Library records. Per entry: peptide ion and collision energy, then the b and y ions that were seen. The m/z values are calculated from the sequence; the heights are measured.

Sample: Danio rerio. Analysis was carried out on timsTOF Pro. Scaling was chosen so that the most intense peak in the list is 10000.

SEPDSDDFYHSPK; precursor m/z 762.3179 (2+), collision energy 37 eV
```
[331.198,6250] "y3"
[468.257,10000] "y4"
[516.194,9790] "b5"
[631.320,9165] "y5"
[778.388,4167] "y6"
[893.415,8750] "y7"
[1095.474,2084] "y9"
[1210.501,2500] "y10"
[1280.470,4375] "b11"
```

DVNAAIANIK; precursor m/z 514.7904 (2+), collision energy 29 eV
```
[215.103,1309] "b2"
[260.197,2383] "y2"
[329.146,1682] "b3"
[374.240,3037] "y3"
[400.183,2009] "b4"
[445.277,2991] "y4"
[471.220,2664] "b5"
[558.361,2898] "y5"
[584.304,654] "b6"
[629.398,10000] "y6"
[700.435,3784] "y7"
[814.478,2756] "y8"
[882.468,421] "b9"
```

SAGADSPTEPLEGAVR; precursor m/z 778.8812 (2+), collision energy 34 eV
```
[216.098,1010] "b3"
[287.135,6870] "b4"
[345.224,1010] "y3"
[402.162,8081] "b5"
[402.246,6162] "y4"
[489.194,10000] "b6"
[531.289,2222] "y5"
[586.247,4949] "b7"
[644.373,2122] "y6"
[687.294,909] "b8"
[741.425,5654] "y7"
[816.337,2930] "b9"
[870.468,2524] "y8"
[971.516,4546] "y9"
[1068.568,3940] "y10"
[1155.600,2424] "y11"
[1270.627,2323] "y12"
```

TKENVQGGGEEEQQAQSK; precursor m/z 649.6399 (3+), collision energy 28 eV
```
[230.150,2886] "b2"
[234.145,4021] "y2"
[345.182,6597] "y6 2+"
[350.685,5566] "b6 2+"
[359.193,2991] "b3"
[362.203,4331] "y3"
[379.196,1959] "b7 2+"
[409.704,3813] "y7 2+"
[433.241,1031] "y4"
[436.217,4846] "b9 2+"
[473.235,3506] "b4"
[474.225,5054] "y8 2+"
[500.738,6289] "b10 2+"
[561.299,7114] "y5"
[565.260,5464] "b11 2+"
[567.257,1855] "y10 2+"
[572.304,1959] "b5"
[624.279,10000] "y12 2+"
[629.781,4741] "b12 2+"
[688.308,5464] "y13 2+"
[689.358,3608] "y6"
[693.810,5054] "b13 2+"
[700.362,3608] "b6"
[757.384,3401] "b7"
[757.840,1134] "b14 2+"
[793.358,928] "b15 2+"
[814.405,1031] "b8"
[818.400,4846] "y7"
[857.387,4331] "b16 2+"
[859.385,4226] "y16 2+"
[871.427,3506] "b9"
[947.443,4124] "y8"
[1000.469,2371] "b10"
[1129.512,2166] "b11"
[1190.528,2268] "y11"
[1258.555,1134] "b12"
```

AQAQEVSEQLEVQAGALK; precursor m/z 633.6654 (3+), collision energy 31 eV
```
[260.197,2620] "y2"
[331.234,3000] "y3"
[388.255,524] "y4"
[399.199,3523] "b4"
[408.235,2333] "y8 2+"
[459.293,3618] "y5"
[464.777,1904] "y9 2+"
[528.241,5811] "b5"
[528.806,2142] "y10 2+"
[587.351,4761] "y6"
[627.310,2380] "b6"
[686.420,10000] "y7"
[714.342,1666] "b7"
[815.462,3477] "y8"
[843.384,1714] "b8"
[928.546,2810] "y9"
[971.443,1857] "b9"
[1056.605,571] "y10"
[1084.527,1095] "b10"
[1272.679,428] "y12"
```

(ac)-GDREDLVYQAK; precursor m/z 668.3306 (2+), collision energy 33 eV
```
[218.150,524] "y2"
[346.208,2776] "y3"
[371.167,1414] "b3"
[500.210,1990] "b4"
[509.272,8379] "y4"
[608.340,2356] "y5"
[615.237,4084] "b5"
[721.424,2146] "y6"
[728.321,3821] "b6"
[827.389,10000] "b7"
[836.451,942] "y7"
[990.453,3718] "b8"
[1118.511,1361] "b9"
[1189.548,2722] "b10"
```

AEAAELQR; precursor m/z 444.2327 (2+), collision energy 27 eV
```
[201.087,8535] "b2"
[272.124,6133] "b3"
[303.178,3201] "y2"
[416.262,8398] "y3"
[545.304,6265] "y4"
[616.341,10000] "y5"
[687.378,7598] "y6"
[816.421,3867] "y7"
```